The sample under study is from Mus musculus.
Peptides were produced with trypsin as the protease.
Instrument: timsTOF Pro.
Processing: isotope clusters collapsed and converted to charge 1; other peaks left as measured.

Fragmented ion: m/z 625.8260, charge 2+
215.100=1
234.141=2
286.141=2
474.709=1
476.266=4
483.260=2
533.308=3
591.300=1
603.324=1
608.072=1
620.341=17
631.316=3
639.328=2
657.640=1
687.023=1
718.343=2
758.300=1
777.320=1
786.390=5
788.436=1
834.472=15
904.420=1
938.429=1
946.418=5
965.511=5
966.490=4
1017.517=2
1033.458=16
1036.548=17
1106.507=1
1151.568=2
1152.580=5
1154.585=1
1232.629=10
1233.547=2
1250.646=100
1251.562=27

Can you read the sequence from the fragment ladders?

The precursor ion (m/z 625.8260, charge 2+) has a neutral mass of 1249.637 Da.

y series | from C-terminus | start H2O + H+ (19.018):
y2 234.141: +215.123 = possibly K + S (order not shown)
y4 533.308: +299.167 = possibly L/I + W (order not shown)
y5 620.341: +87.033 = S
y 834.472: +214.131 = possibly L/I + T (order not shown)
y 965.511: +131.039 = M
y 1036.548: +71.037 = A
y 1151.568: +115.020 = D
Gap from the last y ion to MH+: 99.08 = V

b series, N-terminal end first, starting from the mass of a proton (1.007):
b2 215.100: +214.093 = possibly D + V (order not shown)
b3 286.141: +71.041 = A
b 631.316: +345.175 = a stretch of undetermined residues
b 718.343: +87.027 = S
b 904.420: +186.077 = W
b 1017.517: +113.097 = L/I
From the end of the b ladder to the whole peptide (MH+, less water): 215.12 = possibly K + S (order not shown)

Putting the steps together: VDAM[214.131]SWL[215.123]. This is not a full sequence. L = Leu or Ile.

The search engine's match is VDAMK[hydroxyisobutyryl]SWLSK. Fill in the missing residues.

Gap 214.131 -> K[hydroxyisobutyryl] (214.132)
Gap 215.123 -> SK (215.127)
Calculated mass 1249.638 Da; observed 1249.637 Da.

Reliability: very likely
Assigned peaks: 215.100 b2, 234.141 y2, 286.141 b3, 483.260 y7^2, 533.308 y4, 620.341 y5, 631.316 b5, 718.343 b6, 834.472 y6, 904.420 b7, 965.511 y7, 1017.517 b8, 1036.548 y8, 1151.568 y9, 1250.646 prec